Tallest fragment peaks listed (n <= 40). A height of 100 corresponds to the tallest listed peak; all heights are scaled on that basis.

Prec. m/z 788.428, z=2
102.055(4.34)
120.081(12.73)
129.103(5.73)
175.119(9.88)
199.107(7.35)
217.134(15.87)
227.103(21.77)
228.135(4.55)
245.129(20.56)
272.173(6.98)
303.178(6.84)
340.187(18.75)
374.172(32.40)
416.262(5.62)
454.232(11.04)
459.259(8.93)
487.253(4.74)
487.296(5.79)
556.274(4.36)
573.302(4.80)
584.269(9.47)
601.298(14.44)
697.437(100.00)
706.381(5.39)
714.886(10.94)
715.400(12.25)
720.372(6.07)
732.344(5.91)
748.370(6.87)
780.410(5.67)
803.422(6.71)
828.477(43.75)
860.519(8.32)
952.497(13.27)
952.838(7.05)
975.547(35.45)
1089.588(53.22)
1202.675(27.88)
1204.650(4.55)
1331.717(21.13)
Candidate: FPELNFMPIAIQR
How sure: fairly high, 90%
Other possibilities: nothing close
Theoretical neutral mass: 1574.8279 Da
Share of listed intensity explained: 88%
Backbone bonds with an ion: 11 of 12
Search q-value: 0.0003
Protein match: Trk system potassium uptake protein TrkA (Celly_0645, F0RB78)
Precursor neutral mass: 1574.841 Da
Peptide ends: one end was not made by the enzyme
Order not shown by the fragments: P8-I9
Peak annotations:
y1 175.119
y2 303.178
y3 416.262
y4 487.296
y6 697.437
y7 828.477
y8 975.547
y9 1089.588
y10 1202.675
y11 1331.717
y12^2 714.886
b2 245.129
b3 374.172
b4 487.253
b5 601.298
b6 748.370
y12-NH3^2 706.381
b5-NH3 584.269
a2 217.134
a4 459.259
a5 573.302
a6 720.372
internal-PE-CO 199.107
internal-PE 227.103
internal-LN 228.135
internal-PEL 340.187
internal-PELN 454.232
internal-PELNFM 732.344
immonium E 102.055
immonium F 120.081

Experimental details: Species listed for the study: Cellulophaga lytica and Pseudosulfitobacter pseudonitzschiae. Conditions of this sample: material: cells from agar colonies; medium: RMAR agar (1.2% agar). Digestion enzyme: trypsin. Precursors were fragmented using HCD; instrument: Orbitrap Exploris 480.